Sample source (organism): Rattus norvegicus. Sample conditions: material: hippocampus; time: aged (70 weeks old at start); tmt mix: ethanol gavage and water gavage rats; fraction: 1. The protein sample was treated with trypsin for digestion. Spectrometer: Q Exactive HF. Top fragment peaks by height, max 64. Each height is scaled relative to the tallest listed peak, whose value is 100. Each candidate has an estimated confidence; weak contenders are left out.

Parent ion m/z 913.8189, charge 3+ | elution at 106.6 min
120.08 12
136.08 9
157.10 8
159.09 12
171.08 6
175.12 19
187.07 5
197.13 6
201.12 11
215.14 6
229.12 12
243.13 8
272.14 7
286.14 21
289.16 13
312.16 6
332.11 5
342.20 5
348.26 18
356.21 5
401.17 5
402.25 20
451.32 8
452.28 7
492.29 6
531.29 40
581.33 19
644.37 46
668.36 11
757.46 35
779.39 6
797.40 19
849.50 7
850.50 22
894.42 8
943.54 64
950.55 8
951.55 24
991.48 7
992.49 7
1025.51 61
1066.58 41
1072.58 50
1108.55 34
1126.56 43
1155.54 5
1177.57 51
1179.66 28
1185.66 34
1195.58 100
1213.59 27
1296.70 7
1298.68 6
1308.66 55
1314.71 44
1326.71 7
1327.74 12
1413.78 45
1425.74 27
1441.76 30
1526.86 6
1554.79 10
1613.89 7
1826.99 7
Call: (+304.21)-FESEDLTSIVELEWLLEINR (secure)
Modified residues: a TMTpro tag on the N-terminus | Formula: C118[13C]7H196N26[15N]2O40 | Precursor error: +0.3 ppm | Intensity explained: 72% | Backbone bonds with an ion: 18 of 19 | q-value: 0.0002 | Protein's organism: Rattus norvegicus | Observed mass: 2738.435 Da | Residues whose order the peaks leave open: D5-L6
Annotation:
m/z 120.08: imm. F
m/z 159.09: imm. W
m/z 175.12: y1
m/z 197.13: internal LT-H2O
m/z 201.12: internal SI
m/z 215.14: internal LT
m/z 229.12: internal DL
m/z 243.13: internal EL
m/z 272.14: y2-NH3
m/z 289.16: y2
m/z 332.11: internal SED
m/z 342.20: internal IVE
m/z 402.25: y3
m/z 452.28: b1
m/z 531.29: y4
m/z 581.33: b2
m/z 644.37: y5
m/z 668.36: b3
m/z 757.46: y6
m/z 779.39: b4-H2O
m/z 797.40: b4
m/z 894.42: b5-H2O
m/z 943.54: y7
m/z 1025.51: b6
m/z 1072.58: y8
m/z 1108.55: b7-H2O
m/z 1126.56: b7
m/z 1185.66: y9
m/z 1195.58: b8-H2O
m/z 1213.59: b8
m/z 1296.70: y10-H2O
m/z 1308.66: b9-H2O
m/z 1314.71: y10
m/z 1413.78: y11
m/z 1425.74: b10
m/z 1526.86: y12
m/z 1554.79: b11
m/z 1613.89: y13